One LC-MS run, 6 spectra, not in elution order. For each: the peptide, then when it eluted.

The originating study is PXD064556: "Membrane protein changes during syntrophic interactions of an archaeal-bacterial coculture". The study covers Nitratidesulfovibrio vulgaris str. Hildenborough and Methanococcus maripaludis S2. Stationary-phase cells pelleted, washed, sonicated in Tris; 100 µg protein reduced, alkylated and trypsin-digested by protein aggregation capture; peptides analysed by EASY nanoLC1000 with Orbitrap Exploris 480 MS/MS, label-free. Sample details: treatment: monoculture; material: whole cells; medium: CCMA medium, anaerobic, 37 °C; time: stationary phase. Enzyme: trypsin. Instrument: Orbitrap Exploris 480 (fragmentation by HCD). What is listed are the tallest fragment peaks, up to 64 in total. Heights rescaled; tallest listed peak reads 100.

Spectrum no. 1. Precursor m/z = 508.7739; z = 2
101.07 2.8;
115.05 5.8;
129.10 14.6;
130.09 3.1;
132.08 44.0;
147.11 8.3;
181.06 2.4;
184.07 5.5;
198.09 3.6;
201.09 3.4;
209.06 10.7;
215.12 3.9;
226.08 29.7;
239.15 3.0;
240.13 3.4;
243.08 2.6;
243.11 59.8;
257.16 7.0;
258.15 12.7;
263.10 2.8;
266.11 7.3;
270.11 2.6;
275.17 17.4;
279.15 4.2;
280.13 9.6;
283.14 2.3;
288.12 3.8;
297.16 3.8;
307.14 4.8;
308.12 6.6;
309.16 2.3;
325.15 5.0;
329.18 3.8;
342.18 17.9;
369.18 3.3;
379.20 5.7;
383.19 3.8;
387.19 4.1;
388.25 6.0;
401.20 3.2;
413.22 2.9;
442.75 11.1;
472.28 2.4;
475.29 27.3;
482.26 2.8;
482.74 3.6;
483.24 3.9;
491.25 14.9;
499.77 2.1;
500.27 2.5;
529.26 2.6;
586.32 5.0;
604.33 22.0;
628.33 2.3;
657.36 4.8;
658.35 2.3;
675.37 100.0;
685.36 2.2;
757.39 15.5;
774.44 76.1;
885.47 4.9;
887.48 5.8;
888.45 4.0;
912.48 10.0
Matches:
1) NQVAESIQK - very high
Peaks accounted for: 675.37 is y6 | 774.44 is y7 | 243.11 is b2 | 226.08 is b2-NH3 | 475.29 is y4 | 604.33 is y5 | 342.18 is b3 | 275.17 is y2 | 129.10 is y1-H2O | 258.15 is y2-NH3 | 442.75 is y8-H2O²⁺ | 147.11 is y1 | 257.16 is y2-H2O | 388.25 is y3 | 325.15 is b3-NH3 | 586.32 is y5-H2O | 885.47 is y8-NH3 | 657.36 is y6-H2O | 387.19 is internal VAES | 215.12 is a2 | 329.18 is y6-H2O²⁺ | 288.12 is internal AES | 201.09 is internal AE | 401.20 is internal AESI | 130.09 is y1-NH3 | 413.22 is b4 | 101.07 is imm. Q | 270.11 is internal AES-H2O | 500.27 is precursor-H2O²⁺ isotope | 658.35 is y6-NH3 | 499.77 is precursor-H2O²⁺
RT (min): 10.1

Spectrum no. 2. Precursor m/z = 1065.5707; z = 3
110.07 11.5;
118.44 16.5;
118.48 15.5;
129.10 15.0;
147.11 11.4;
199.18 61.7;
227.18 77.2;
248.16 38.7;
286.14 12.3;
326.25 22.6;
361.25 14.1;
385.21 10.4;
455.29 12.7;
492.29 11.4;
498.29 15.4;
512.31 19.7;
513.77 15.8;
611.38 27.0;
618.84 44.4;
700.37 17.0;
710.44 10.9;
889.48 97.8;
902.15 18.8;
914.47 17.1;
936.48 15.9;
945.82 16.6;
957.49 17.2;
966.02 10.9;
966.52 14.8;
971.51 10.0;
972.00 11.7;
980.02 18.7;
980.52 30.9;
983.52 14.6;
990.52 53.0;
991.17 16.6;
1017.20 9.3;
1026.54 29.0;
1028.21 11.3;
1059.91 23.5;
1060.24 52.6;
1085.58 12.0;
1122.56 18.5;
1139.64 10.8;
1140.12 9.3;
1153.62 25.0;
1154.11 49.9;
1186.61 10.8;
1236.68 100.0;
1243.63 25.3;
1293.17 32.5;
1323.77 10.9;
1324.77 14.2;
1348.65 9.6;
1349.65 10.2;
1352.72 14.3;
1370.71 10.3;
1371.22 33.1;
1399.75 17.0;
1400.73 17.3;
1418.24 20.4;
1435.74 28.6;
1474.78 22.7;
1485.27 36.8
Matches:
1) IIVEGVVNKKQDGNETAYPIHPSNVMITK - very high
Peaks accounted for: 1236.68 is y11 | 889.48 is y8 | 227.18 is b2 | 199.18 is a2 | 1154.11 is b21²⁺ isotope | 618.84 is y11²⁺ | 248.16 is y2 | 980.52 is b18²⁺ isotope | 1026.54 is y9 | 611.38 is b6 | 1153.62 is b21²⁺ | 326.25 is b3 | 512.31 is b5 | 980.02 is b18²⁺ | 700.37 is y12²⁺ | 1399.75 is y12 | 936.48 is y17²⁺ | 513.77 is y9²⁺ | 129.10 is y1-H2O | 1324.77 is b12 isotope | 361.25 is y3 | 455.29 is b4 | 286.14 is internal VEG | 110.07 is imm. H | 492.29 is y4 | 147.11 is y1 | 710.44 is b7 | 1323.77 is b12 | 1139.64 is y10 | 385.21 is internal VEGV | 1370.71 is y25²⁺
RT (min): 23.8

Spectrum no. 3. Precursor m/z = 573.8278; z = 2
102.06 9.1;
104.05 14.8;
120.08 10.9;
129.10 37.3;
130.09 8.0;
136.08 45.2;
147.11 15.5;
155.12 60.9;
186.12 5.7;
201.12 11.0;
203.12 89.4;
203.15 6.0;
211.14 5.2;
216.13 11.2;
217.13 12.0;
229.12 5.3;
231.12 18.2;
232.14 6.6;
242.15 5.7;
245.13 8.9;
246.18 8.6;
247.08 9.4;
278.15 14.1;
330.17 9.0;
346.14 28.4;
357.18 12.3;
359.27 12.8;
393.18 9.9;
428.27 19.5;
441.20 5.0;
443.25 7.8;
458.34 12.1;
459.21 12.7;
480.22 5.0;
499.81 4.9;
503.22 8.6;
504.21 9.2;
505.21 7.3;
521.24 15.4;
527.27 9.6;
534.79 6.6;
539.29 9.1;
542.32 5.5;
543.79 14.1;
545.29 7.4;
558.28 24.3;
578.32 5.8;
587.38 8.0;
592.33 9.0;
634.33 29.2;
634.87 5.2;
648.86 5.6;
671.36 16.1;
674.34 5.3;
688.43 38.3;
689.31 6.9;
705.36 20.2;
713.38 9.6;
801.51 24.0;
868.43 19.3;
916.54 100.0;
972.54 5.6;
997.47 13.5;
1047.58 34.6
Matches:
1) VMDITEVLVK - very high
Peaks accounted for: 916.54 is y8 | 203.12 is a2 | 688.43 is y6 | 129.10 is y1-H2O | 1047.58 is y9 | 346.14 is b3 | 801.51 is y7 | 231.12 is b2 | 147.11 is y1 | 104.05 is imm. M | 359.27 is y3 | 459.21 is internal DITE | 458.34 is y4 | 247.08 is internal MD | 102.06 is imm. E | 330.17 is internal DIT | 246.18 is y2 | 587.38 is y5 | 130.09 is y1-NH3 | 443.25 is internal ITEV | 689.31 is b6 | 229.12 is internal DI
Likely co-fragmented peptide: ISKTDLEGKNPLEYALQDMK (4+, m/z 574.05): 201.12 is b2 | 278.15 is y2 | 393.18 is y3 | 521.24 is y4 | 545.29 is b5 | 634.33 is y5 | 705.36 is y6 | 868.43 is y7 | 972.54 is b9 | 997.47 is y8
RT (min): 33.1

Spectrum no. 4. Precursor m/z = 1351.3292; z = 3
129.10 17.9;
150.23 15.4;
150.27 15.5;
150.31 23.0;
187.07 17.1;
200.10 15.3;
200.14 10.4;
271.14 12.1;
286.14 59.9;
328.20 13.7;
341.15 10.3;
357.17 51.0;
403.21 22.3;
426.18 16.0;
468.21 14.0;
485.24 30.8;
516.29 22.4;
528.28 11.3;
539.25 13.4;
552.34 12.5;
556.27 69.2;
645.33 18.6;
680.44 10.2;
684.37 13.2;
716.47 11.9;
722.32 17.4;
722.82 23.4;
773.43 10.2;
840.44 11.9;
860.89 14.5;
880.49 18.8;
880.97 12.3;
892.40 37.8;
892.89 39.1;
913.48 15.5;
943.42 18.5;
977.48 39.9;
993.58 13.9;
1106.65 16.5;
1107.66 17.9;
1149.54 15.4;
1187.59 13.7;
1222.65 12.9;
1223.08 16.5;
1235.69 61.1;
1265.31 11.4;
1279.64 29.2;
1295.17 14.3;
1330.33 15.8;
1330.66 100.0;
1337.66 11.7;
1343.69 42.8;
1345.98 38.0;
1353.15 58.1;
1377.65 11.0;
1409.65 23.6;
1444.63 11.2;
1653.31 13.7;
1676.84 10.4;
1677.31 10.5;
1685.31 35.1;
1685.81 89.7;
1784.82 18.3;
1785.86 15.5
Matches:
1) DAVAQAKPVLLEPMQSVYINTPQDYMGDGM[Oxidation]KEINNR - very high
Peaks accounted for: 556.27 is b6 | 1235.69 is b12 | 286.14 is b3 | 357.17 is b4 | 977.48 is y8 | 485.24 is b5 | 722.82 is y12²⁺ isotope | 516.29 is y4 | 403.21 is y3 | 880.49 is b9 | 645.33 is y5 | 1107.66 is b11 isotope | 722.32 is y12²⁺ | 187.07 is b2 | 1106.65 is b11 | 913.48 is y8-CH4SO | 1149.54 is y10 | 468.21 is b5-NH3 | 993.58 is b10 | 328.20 is internal QAK | 539.25 is b6-NH3 | 684.37 is b7 | 552.34 is internal PVLLE | 880.97 is b17-NH3²⁺ | 271.14 is internal AQA | 528.28 is a6 | 341.15 is internal PQD | 773.43 is y6
RT (min): 34.4

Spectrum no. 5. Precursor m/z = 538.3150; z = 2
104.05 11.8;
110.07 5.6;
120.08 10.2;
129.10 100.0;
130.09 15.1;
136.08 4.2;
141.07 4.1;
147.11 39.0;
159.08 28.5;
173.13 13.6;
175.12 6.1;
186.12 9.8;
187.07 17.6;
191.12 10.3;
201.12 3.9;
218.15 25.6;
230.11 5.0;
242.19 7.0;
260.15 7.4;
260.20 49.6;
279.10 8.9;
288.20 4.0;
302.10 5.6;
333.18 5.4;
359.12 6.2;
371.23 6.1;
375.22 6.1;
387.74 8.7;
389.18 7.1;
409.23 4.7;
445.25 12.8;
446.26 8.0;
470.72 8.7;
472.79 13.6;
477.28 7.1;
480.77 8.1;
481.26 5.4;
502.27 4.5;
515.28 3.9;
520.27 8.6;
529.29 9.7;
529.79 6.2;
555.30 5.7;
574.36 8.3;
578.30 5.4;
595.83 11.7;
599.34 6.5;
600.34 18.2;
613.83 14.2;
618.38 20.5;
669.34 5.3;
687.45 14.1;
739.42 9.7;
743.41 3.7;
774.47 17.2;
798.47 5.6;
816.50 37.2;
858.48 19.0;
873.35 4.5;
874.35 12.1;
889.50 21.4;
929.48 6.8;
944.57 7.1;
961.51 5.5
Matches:
1) MKELKIDAK - very high
Peaks accounted for: 129.10 is y1-H2O | 147.11 is y1 | 218.15 is y2 | 858.48 is b7 | 130.09 is y1-NH3 | 687.45 is y6 | 472.79 is y8²⁺ | 104.05 is imm. M | 574.36 is y5 | 446.26 is y4 | 260.15 is b2 | 944.57 is y8 | 389.18 is b3 | 371.23 is internal KEL | 798.47 is y7-H2O | 333.18 is y3 | 502.27 is b4 | 201.12 is y2-NH3
RT (min): 10.8

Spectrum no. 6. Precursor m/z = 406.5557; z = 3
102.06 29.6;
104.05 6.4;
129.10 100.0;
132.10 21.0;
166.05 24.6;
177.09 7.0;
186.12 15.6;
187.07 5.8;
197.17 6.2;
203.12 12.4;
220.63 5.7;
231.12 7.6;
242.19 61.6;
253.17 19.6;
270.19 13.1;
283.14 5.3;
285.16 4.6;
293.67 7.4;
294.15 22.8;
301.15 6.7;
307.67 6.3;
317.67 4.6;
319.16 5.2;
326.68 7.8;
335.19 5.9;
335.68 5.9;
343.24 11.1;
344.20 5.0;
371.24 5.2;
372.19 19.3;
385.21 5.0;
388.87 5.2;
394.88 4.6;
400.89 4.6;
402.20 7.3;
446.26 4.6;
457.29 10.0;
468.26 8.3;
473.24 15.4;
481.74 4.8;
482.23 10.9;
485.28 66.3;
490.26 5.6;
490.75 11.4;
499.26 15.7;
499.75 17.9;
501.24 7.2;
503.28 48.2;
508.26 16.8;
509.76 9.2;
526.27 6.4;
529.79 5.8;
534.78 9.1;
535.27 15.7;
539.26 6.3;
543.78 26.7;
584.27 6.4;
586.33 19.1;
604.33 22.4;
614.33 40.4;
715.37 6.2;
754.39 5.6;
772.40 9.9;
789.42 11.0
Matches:
1) IRTNETGKDAI - very high
Peaks accounted for: 485.28 is b4 | 503.28 is y5 | 614.33 is b5 | 102.06 is imm. E | 543.78 is b10²⁺ | 604.33 is y6 | 132.10 is y1 | 253.17 is b2-NH3 | 372.19 is internal GKDA | 586.33 is a5 | 499.75 is b9-NH3²⁺ | 508.26 is b9²⁺ | 535.27 is b10-NH3²⁺ | 499.26 is b9-H2O²⁺ | 186.12 is b3²⁺ | 270.19 is b2 | 457.29 is a4 | 772.40 is b7 | 534.78 is b10-H2O²⁺ | 468.26 is b4-NH3 | 402.20 is internal TGKD | 501.24 is internal RTNE | 301.15 is internal GKD | 307.67 is b5²⁺ | 715.37 is b6 | 187.07 is internal DA | 754.39 is b7-H2O | 283.14 is y8³⁺ | 371.24 is b3 | 446.26 is y4
RT (min): 9.9